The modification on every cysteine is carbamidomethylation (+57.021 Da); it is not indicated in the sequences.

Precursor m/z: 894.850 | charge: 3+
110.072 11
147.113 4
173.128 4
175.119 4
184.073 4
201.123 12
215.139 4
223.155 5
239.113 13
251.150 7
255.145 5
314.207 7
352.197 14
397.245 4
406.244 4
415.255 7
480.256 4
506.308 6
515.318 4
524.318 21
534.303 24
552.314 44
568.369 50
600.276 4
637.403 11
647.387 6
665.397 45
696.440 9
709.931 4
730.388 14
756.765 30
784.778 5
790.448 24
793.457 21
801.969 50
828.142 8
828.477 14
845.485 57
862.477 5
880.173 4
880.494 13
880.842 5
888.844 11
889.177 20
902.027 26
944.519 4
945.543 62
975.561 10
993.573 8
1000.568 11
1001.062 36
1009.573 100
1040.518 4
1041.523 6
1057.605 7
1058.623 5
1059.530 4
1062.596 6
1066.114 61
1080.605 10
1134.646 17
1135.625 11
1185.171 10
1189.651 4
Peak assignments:
  110.072 imm. H
  173.128 a2
  175.119 y1
  201.123 b2
  215.139 internal IT
  223.155 internal HI-CO
  239.113 internal TH
  251.150 internal HI
  255.145 y2-NH3
  314.207 b3
  352.197 internal ITH
  397.245 b4-H2O
  415.255 b4
  480.256 internal THIQ
  524.318 a5
  534.303 b5-H2O
  552.314 b5
  568.369 y10^2+
  637.403 a6
  647.387 b6-H2O
  665.397 b6
  696.440 y6
  709.931 y13^2+
  790.448 y22^3+
  793.457 b7
  801.969 y15^2+
  828.142 y23^3+
  828.477 y23^3+ M+1
  845.485 y16^2+
  862.477 b8-H2O
  880.494 b8
  888.844 prec-H2O^3+
  889.177 prec-NH3^3+
  902.027 y17^2+
  945.543 y18^2+
  975.561 b9-H2O
  993.573 b9
  1000.568 y19-H2O^2+
  1001.062 y19-NH3^2+
  1009.573 y19^2+
  1057.605 y20-NH3^2+
  1062.596 b10-H2O
  1066.114 y20^2+
  1080.605 b10
  1134.646 y21^2+
  1185.171 y22^2+
Hits:
1. SLITHIQSLSPSPADALVRPIITPR (confidence 99%)
Theoretical neutral mass: 2681.5228 Da; Share of listed intensity explained: 88%; Neutral mass: 2681.528 Da; Order taken from the database: S1-L2, P11-S12, P13-D15, A16-R19, P20-P24

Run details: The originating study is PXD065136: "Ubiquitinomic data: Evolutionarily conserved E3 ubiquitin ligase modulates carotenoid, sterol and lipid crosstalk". Origin (species): Phaffia rhodozyma. Experimental condition: strain: CBS 6938; genotype: wild type; material: cells; time: 12 h culture; extract: K-ε-GG ubiquitin remnant peptide enrichment. The protein sample was treated with trypsin for digestion. Instrument: Q Exactive HF-X, HCD.